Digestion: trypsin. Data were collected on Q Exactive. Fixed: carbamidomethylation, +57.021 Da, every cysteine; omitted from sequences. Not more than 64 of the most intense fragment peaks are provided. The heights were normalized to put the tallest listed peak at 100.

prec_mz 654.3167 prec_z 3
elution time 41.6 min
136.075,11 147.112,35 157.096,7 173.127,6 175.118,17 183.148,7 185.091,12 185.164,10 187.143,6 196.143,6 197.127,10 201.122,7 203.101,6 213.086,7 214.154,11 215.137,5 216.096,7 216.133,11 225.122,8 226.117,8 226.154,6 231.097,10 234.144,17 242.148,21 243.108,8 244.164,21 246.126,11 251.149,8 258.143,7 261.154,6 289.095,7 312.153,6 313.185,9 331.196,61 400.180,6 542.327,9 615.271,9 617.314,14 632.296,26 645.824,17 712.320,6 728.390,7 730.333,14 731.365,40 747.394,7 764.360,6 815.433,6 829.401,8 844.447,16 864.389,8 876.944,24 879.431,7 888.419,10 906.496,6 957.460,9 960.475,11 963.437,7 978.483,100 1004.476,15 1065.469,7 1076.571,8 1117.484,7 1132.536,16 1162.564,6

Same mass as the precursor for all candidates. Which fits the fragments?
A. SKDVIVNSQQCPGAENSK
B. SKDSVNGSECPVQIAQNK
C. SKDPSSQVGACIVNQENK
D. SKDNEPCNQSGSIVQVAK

Chosen: C (SKDPSSQVGACIVNQENK).

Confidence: 99%
Explained peaks: 731.365 y6; 147.112 y1; 632.296 y5; 1132.536 y10; 844.447 y7; 1004.476 y8; 730.333 b7; 216.133 b2; 957.460 b10; 615.271 y5-NH3; 829.401 b8; 1117.484 b11; 289.095 int(GAC); 712.320 b7-H2O; 261.154 y2; 400.180 int(PSSQ)